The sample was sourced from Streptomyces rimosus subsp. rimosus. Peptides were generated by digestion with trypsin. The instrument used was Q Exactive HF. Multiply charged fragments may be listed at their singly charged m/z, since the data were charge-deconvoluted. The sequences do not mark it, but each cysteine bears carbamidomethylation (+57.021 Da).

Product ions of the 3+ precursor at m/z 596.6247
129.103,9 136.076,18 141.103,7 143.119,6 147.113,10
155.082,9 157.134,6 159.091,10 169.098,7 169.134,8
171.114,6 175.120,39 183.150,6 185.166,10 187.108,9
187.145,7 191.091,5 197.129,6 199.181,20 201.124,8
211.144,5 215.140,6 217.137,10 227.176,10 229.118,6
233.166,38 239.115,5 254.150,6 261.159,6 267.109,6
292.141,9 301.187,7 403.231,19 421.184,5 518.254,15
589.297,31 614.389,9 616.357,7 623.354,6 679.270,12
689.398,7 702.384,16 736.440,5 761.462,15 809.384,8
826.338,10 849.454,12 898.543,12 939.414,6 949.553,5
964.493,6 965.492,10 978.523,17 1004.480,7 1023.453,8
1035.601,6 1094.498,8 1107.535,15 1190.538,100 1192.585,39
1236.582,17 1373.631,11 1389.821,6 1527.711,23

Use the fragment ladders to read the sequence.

With m/z 596.6247 and charge 3+, the precursor has a neutral mass of 1786.852 Da.

y-ion ladder, read starting at the C-terminus, from H2O plus a proton (19.018):
y1 175.120: +156.102 = R
y3 403.231: +228.111 = a gap that may be D + L/I, or E + V, or M + P (this step gives no order)
y4 518.254: +115.023 = D
y5 589.297: +71.043 = A
y6 702.384: +113.087 = L/I
y7 849.454: +147.070 = F
y9 1107.535: +258.081 = tentatively E + E
y10 1236.582: +129.047 = E
y11 1373.631: +137.049 = H
y13 1527.711: +154.080 = a gap that may be G + P (this step gives no order)
From the last y ion to the intact peptide (MH+): 260.15 = a gap that may be F + L/I (this step gives no order)

Stepping through the b ions from the N-terminus, beginning from a proton (1.007):
b2 261.159: +260.152 = a gap that may be F + L/I (this step gives no order)
b? 939.414: +678.255 = an unassigned stretch

That gives {260.152}{154.080}HE{258.081}FLAD{228.111}R; these steps do not settle the rest. Any L could be I.

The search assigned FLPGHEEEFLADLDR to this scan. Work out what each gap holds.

260.152: FL, 260.152 by calculation
154.080: PG, 154.074 by calculation
258.081: EE, 258.085 by calculation
228.111: LD, 228.111 by calculation
Total: 1786.853 Da calculated, 1786.852 Da from the precursor.

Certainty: confident, 99%
Peak identities: 175.120 is y1; 403.231 is y3; 518.254 is y4; 589.297 is y5; 702.384 is y6; 849.454 is y7; 1107.535 is y9; 1236.582 is y10; 1373.631 is y11; 1527.711 is y13; 261.159 is b2; 939.414 is b8; 233.166 is a2; 292.141 is int PGH; 421.184 is int PGHE; 679.270 is int PGHEEE